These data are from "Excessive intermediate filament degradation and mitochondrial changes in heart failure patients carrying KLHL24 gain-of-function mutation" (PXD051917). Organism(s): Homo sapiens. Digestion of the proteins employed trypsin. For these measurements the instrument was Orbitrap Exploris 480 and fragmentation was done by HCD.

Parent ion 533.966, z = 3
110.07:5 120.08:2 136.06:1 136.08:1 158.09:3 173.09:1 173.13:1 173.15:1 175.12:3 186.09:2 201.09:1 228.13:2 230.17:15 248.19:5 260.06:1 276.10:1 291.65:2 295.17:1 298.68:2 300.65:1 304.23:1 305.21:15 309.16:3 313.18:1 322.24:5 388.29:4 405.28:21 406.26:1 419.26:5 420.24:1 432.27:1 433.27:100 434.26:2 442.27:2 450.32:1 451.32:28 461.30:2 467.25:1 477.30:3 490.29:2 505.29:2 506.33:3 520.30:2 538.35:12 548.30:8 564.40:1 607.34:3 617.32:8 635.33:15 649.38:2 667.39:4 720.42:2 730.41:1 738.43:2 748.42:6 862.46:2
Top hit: (tmtpro)-NESLNAESK(tmtpro) [99%]
Modified residues: a TMTpro tag on the N-terminus and a TMTpro tag on K9
Calculated monoisotopic mass: 1598.8761 Da
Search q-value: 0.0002
From protein: Putative E3 ubiquitin-protein ligase UBR7 (UBR7, Q8N806)
Residues: 275-283
Measured neutral mass: 1598.876 Da
Fragment ions: {"305.21": "tag ion", "419.26": "b(1)", "451.32": "y(1)", "520.30": "a(2)", "538.35": "y(2)", "548.30": "b(2)", "607.34": "a(3)", "617.32": "b(3)-H2O", "635.33": "b(3)", "649.38": "y(3)-H2O", "667.39": "y(3)", "720.42": "y(4)-H2O", "730.41": "b(4)-H2O", "738.43": "y(4)", "748.42": "b(4)", "862.46": "b(5)"}